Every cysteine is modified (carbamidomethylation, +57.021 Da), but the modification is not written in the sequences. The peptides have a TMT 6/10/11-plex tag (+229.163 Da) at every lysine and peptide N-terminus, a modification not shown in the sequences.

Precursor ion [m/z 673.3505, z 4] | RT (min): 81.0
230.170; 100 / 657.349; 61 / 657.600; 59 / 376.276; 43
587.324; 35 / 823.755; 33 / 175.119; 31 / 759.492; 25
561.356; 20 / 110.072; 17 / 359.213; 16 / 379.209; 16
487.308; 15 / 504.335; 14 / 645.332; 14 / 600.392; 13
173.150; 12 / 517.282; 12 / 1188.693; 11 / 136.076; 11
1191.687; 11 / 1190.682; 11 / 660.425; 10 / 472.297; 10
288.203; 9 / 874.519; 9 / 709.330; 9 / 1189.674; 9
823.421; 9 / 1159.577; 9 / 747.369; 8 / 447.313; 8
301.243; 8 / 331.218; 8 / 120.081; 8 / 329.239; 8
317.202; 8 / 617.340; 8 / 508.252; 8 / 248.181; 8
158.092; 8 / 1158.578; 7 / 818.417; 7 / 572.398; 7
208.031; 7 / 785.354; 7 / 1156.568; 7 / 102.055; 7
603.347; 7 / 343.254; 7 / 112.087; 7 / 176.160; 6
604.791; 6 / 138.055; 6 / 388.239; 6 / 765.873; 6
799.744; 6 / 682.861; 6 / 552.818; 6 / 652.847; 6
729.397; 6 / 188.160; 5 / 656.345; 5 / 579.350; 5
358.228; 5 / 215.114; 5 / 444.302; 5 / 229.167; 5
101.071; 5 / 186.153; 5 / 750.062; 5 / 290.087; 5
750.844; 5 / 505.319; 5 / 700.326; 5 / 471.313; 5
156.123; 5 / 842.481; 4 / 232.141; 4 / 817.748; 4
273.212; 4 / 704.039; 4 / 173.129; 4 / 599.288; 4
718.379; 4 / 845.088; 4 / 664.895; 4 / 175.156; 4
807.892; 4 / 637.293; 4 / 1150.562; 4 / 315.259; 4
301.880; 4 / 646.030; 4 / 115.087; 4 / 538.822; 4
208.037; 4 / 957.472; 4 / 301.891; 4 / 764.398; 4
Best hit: SAETEKEMANM(ox)KEEFGR
Chance of being right: 0.90
Elemental formula: C105[13C]12H191N26[15N]3O38S2 | Backbone bonds with an ion: 13 of 16 | Taxon: Mus musculus
Ion assignments:
- imm. E, 102.055
- imm. R-NH3, 112.087
- imm. F, 120.081
- y1-NH3, 158.092
- y1, 175.119
- y2-NH3, 215.114
- whole tag, 230.170
- y2, 232.141
- b1, 317.202
- y3, 379.209
- b2, 388.239
- y4, 508.252
- b3, 517.282
- b6++, 552.818
- b7++, 617.340
- y5, 637.293
- precursor-CH4SO++++, 657.349
- precursor-CH4SO++++ M+1, 657.600
- b8++, 682.861
- b9++, 718.379
- b5, 747.369

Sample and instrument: Organism of origin: Mus musculus. The study examines sex differences in mouse heart proteomes across the genetically diverse Collaborative Cross founder strains, in four core genotypes mice separating hormonal from chromosomal effects, and in embryonic day 9.5 hearts. Adult hearts were quantified with TMT 10-plex sets mixing sexes and strains or genotypes; embryonic hearts were analysed label-free. Recorded for this sample: material: heart; mixed conditions: sexes and strains or genotypes in one TMT set; fraction: 3. Cleaved with trypsin. Instrument and fragmentation method: Q Exactive HF, HCD.